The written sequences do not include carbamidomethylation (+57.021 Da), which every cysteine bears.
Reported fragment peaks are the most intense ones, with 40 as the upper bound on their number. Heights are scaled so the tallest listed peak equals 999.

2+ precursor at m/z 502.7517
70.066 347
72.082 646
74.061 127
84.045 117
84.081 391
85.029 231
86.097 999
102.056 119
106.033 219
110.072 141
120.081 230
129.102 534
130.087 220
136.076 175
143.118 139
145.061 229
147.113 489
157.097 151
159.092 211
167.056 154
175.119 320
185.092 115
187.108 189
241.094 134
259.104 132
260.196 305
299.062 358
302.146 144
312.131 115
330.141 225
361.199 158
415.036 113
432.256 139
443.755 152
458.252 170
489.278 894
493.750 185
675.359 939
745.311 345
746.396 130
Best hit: SGGGAWGSAVR
Probability: 99%
Mods: none
Intensity explained: 38%
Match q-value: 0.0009
Species: Pristionchus pacificus
Measured neutral mass: 1003.489 Da
Order not shown by the fragments: S1-G2, S8-V10
Labelled peaks: 175.119 [y(1)] | 432.256 [y(4)] | 489.278 [y(5)] | 675.359 [y(6)] | 746.396 [y(7)] | 145.061 [b(2)] | 259.104 [b(4)] | 330.141 [b(5)] | 241.094 [b(4)-H2O] | 312.131 [b(5)-H2O] | 302.146 [a(5)] | 72.082 [imm(V)] | 159.092 [imm(W)]

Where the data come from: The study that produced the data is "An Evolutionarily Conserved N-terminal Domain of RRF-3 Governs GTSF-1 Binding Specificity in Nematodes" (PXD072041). Species in the dataset: Caenorhabditis briggsae and Pristionchus pacificus. Protein digestion was performed with trypsin. Run on Q Exactive Plus, fragmented with HCD.